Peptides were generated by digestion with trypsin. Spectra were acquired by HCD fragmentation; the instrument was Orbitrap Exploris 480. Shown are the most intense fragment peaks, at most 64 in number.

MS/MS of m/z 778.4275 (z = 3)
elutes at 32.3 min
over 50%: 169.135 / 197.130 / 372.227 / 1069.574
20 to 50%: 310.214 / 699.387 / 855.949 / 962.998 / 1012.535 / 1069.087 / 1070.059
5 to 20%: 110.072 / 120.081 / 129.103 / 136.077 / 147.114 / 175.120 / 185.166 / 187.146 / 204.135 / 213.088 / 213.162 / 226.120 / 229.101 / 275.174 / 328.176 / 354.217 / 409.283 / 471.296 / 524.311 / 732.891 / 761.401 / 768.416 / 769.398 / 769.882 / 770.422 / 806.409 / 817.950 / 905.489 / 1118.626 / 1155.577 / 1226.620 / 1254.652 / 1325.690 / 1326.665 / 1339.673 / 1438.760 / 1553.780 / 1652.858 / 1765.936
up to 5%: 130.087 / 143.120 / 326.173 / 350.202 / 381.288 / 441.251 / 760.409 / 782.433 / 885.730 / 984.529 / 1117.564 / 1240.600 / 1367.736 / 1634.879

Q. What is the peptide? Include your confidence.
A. PVIVDVVVDREENVAPMVPAGK (99%)

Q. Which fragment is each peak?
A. 147.114 -> y1 | 204.135 -> y2 | 275.174 -> y3 | 372.227 -> y4 | 471.296 -> y5 | 699.387 -> y7 | 350.202 -> y7^2 | 770.422 -> y8 | 806.409 -> y15^2 | 855.949 -> y16^2 | 905.489 -> y17^2 | 962.998 -> y18^2 | 1012.535 -> y19^2 | 1069.087 -> y20^2 | 197.130 -> b2 | 310.214 -> b3 | 409.283 -> b4 | 524.311 -> b5 | 732.891 -> b13^2 | 782.433 -> b14^2 | 1634.879 -> b15 | 817.950 -> b15^2 | 129.103 -> y1-H2O | 130.087 -> y1-NH3 | 354.217 -> y4-H2O | 169.135 -> a2 | 381.288 -> a4 | 185.166 -> internal VI-CO | 213.162 -> internal VI | 226.120 -> internal PAG | 229.101 -> internal PM

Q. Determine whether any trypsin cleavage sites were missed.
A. Yes; the enzyme missed 1, after R10.